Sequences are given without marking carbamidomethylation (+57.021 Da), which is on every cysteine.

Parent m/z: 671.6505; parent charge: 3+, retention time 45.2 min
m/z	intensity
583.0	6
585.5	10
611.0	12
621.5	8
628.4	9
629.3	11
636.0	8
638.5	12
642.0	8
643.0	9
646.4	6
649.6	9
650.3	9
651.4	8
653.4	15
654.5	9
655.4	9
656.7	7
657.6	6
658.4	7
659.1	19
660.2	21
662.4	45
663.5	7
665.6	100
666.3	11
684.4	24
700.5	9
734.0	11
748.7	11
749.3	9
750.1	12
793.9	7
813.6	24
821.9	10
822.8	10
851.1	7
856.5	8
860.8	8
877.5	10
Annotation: 611.0: y10(2+), 684.4: y11(2+) +F, 813.6: y13(2+) +EE, 877.5: y14(2+) +Q, 646.4: b5, 665.6: parent-H2O(3+)
Plausible peptides:
#1 QMQEEFQEHEAQLLSR[+10.0083]: 55%

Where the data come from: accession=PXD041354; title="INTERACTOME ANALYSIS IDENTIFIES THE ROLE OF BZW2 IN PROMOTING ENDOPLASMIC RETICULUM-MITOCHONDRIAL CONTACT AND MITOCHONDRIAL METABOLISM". Sampled organism(s): Homo sapiens. Sample details: strain: HEK293; material: cells; genotype: stable BZW2 expression; extract: anti-FLAG immunoprecipitation. The proteins were cleaved with trypsin. Instrument: Orbitrap Fusion; fragmentation: CID. Low-resolution MS/MS; allow 0.5 m/z on fragment masses.